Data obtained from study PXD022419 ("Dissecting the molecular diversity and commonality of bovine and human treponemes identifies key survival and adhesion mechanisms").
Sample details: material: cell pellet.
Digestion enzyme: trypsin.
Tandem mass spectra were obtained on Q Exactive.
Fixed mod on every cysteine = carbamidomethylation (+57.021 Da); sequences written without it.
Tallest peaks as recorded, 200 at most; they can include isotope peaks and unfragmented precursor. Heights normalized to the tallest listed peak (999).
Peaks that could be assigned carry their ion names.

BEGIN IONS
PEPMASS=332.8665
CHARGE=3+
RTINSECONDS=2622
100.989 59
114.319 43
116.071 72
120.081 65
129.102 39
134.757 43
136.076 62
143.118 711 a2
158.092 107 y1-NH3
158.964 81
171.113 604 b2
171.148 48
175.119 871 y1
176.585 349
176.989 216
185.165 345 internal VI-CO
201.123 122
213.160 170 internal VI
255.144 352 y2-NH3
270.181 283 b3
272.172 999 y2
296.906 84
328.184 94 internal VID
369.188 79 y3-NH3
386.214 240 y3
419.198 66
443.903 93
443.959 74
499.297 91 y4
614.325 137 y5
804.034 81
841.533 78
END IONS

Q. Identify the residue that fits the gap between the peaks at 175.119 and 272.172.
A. Difference 97.053, in line with proline (P) (residue mass 97.053).

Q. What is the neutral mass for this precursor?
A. Neutral mass: 995.578 Da; formula: (m/z − 1.00728) × 3.

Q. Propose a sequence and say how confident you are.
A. AVVIDINPR (confidence 0.99)

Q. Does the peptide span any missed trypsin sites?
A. No missed sites.

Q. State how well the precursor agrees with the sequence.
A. Theoretical m/z = 332.8661, thus error = +1.3 ppm.

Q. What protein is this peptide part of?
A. Cytidylate kinase (rpsA, A0A0B7GP67, Treponema phagedenis), residues 748 to 756.